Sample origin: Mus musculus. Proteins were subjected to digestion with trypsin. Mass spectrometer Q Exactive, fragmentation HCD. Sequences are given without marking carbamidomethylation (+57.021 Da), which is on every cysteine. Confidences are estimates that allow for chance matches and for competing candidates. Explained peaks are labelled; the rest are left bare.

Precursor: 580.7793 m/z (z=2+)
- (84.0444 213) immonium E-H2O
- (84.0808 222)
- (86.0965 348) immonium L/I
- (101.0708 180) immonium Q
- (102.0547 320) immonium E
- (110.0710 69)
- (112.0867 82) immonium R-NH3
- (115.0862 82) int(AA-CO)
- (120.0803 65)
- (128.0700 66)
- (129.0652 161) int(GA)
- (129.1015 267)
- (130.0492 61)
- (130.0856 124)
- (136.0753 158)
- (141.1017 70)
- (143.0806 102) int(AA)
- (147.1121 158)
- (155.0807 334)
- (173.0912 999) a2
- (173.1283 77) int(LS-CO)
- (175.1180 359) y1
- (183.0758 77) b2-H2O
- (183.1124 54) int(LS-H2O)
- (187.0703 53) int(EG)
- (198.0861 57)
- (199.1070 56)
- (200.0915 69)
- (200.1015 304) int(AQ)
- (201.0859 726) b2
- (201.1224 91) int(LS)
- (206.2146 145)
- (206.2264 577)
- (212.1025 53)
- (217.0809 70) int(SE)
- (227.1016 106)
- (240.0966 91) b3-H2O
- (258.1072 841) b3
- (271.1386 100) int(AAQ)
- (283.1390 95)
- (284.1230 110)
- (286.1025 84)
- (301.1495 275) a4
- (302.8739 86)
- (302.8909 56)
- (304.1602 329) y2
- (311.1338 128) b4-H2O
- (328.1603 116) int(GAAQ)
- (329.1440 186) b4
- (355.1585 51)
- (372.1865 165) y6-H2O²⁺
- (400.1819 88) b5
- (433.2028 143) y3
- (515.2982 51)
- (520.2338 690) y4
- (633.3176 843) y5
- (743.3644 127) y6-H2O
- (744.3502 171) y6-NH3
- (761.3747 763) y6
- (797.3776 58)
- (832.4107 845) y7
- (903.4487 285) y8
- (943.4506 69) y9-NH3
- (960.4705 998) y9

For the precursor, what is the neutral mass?
1159.544 Da. Working: subtract the proton mass 1.00728 from the m/z, then multiply by 2.

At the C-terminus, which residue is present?
It is arginine (R).

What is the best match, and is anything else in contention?
AEGAAQLSEER
Match probability: 99%

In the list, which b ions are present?
b2, b3, b4 and b5.